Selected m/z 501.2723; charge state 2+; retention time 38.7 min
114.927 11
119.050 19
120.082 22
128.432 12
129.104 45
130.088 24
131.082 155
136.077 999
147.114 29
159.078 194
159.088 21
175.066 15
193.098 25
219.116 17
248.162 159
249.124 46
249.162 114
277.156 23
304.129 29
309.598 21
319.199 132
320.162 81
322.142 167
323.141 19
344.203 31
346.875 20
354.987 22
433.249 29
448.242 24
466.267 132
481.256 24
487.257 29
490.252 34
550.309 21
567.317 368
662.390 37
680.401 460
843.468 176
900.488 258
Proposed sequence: TGYLTFATK
Probability: 99%
PTMs: none
Elemental formula: C47H72N10O14
Monoisotopic mass: 1000.5229 Da
Backbone bonds with an ion: 8 of 8
Protein: tRNA (adenine(58)-N(1))-methyltransferase catalytic subunit TRMT61A (TRMT61A, Q96FX7)
Taxon: Homo sapiens
Order not fixed by the main ion series: none
Peak labels: {"y1": 147.11, "y2": 248.16, "y3": 319.20, "y4": 466.27, "y5": 567.32, "y6": 680.40, "y7": 843.47, "y8": 900.49, "b2": 159.08, "b3": 322.14, "y1-H2O": 129.10, "y1-NH3": 130.09, "y6-H2O": 662.39, "b3-H2O": 304.13, "a2": 131.08, "int. FA": 219.12, "int. TF": 249.12, "int. YL-CO": 249.16, "int. YL": 277.16, "int. TFA": 320.16, "int. LTFA": 433.25, "imm. F": 120.08, "imm. Y": 136.08}

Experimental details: Organism of origin: Homo sapiens. MS2 fragmentation method: HCD.